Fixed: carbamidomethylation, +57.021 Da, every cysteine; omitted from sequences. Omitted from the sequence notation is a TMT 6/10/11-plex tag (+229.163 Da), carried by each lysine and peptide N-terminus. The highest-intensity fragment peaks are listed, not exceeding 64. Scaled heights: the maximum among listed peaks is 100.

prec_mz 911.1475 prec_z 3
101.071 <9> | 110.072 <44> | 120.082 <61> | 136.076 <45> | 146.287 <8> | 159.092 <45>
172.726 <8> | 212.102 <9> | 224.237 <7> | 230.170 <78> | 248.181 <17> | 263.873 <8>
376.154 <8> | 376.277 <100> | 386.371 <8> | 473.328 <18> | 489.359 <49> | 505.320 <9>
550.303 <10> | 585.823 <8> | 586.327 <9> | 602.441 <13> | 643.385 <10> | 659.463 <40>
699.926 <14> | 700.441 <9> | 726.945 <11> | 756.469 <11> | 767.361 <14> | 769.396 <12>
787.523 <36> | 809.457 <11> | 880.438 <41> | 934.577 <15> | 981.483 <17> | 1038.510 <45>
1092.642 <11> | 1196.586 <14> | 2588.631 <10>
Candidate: TECFITGWGETQGTFGAGLLK
Conf.: 99%
Elemental formula: C118[13C]8H193N27[15N]2O36S
Mass error: +4.2 ppm
Intensity explained: 64%
Bonds covered: 11 of 20
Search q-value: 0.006
Residues the ladder does not order: T1-F4, W8-Q12, G13-T14, G16-A17
Labelled peaks: 101.071 is Q immonium | 120.082 is F immonium | 159.092 is W immonium | 230.170 is intact tag | 376.277 is y1 | 489.359 is y2 | 602.441 is y3 | 659.463 is y4 | 767.361 is b4 | 787.523 is y6 | 880.438 is b5 | 934.577 is y7 | 981.483 is b6 | 1038.510 is b7 | 1092.642 is y9

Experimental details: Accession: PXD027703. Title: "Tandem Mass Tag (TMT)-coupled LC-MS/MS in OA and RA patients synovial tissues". In terms of species, the sample is from Homo sapiens. Recorded for this sample: run type: fraction series; material: synovial tissue; mixed groups: rheumatoid arthritis pools and osteoarthritis pools; extract: high pH reversed-phase peptide fraction. The peptides come from proteins digested with trypsin. Fragmentation: HCD; instrument: Q Exactive.